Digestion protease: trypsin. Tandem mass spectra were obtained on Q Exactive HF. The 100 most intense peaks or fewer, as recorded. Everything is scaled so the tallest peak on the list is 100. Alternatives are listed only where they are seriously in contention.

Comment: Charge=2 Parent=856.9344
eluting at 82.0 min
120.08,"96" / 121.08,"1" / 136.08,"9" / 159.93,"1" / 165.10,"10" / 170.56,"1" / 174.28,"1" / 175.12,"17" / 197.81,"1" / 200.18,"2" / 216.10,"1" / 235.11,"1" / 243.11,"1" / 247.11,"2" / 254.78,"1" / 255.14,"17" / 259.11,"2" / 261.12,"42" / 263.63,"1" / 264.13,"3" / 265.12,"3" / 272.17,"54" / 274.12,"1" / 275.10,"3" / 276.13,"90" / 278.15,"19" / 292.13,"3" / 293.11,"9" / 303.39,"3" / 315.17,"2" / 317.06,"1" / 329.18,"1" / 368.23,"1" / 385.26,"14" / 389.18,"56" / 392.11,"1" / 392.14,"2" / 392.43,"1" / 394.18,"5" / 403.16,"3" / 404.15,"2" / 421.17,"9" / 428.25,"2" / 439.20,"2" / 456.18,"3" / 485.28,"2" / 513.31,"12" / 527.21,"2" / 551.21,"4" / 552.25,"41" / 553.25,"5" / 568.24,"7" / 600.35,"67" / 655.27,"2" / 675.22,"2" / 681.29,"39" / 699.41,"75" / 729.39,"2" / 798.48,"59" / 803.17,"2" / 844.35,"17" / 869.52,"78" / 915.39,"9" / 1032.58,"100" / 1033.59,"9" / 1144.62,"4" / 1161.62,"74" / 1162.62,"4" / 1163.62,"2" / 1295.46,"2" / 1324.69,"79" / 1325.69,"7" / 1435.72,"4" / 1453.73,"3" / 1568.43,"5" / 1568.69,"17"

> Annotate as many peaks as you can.
175.12 → y1
272.17 → y2
385.26 → y3
513.31 → y4
600.35 → y5
699.41 → y6
798.48 → y7
869.52 → y8
1032.58 → y9
1161.62 → y10
1324.69 → y11
261.12 → b2
389.18 → b3
552.25 → b4
681.29 → b5
844.35 → b6
915.39 → b7
255.14 → y2-NH3
368.23 → y3-NH3
1435.72 → y12-NH3
243.11 → b2-H2O
216.10 → int. SQ
235.11 → int. YA
264.13 → int. QY-CO
265.12 → int. YE-CO
275.10 → int. YE-H2O
276.13 → int. FQ
292.13 → int. QY
293.11 → int. YE
315.17 → int. VSQ
329.18 → int. SQI
403.16 → int. QYE-H2O
421.17 → int. QYE
428.25 → int. VSQI
439.20 → int. FQY
456.18 → int. YEY
527.21 → int. YEYA
568.24 → int. FQYE
120.08 → F immonium
136.08 → Y immonium
553.25 → b4 iso1
1033.59 → y9 iso1
1162.62 → y10 iso1
1163.62 → y10 iso2
1325.69 → y11 iso1

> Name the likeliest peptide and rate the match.
(ac)-AFQYEYAVVSQIPR, probability 99%

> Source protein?
Dimethylargininase (A0A5K4F1Q9), residues 2 to 15.